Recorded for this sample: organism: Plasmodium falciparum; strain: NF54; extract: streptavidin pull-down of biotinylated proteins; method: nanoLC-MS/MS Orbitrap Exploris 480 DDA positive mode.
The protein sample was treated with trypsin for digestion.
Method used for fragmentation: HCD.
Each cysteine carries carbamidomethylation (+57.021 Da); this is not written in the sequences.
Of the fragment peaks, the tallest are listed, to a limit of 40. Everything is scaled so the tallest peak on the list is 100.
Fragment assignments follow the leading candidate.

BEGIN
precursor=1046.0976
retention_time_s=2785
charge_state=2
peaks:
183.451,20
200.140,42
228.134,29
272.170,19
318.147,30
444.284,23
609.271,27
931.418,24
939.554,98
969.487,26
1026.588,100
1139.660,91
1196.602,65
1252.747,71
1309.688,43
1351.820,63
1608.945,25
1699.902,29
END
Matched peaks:
- 444.284: y4
- 939.554: y9
- 1026.588: y10 +S
- 1139.660: y11 +L
- 1252.747: y12 +L
- 1351.820: y13 +V
- 1608.945: y16 +GSI
- 318.147: b3-H2O
- 609.271: b6-H2O
Proposed sequence: ATYFGSIVLLSPAVIDSPLK [probable, 90%]
Modified residues: none
Monoisotopic mass: 2090.1663 Da
Precursor mass error: +6.8 ppm
Bonds covered: 7 of 19
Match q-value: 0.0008
Precursor neutral mass: 2090.181 Da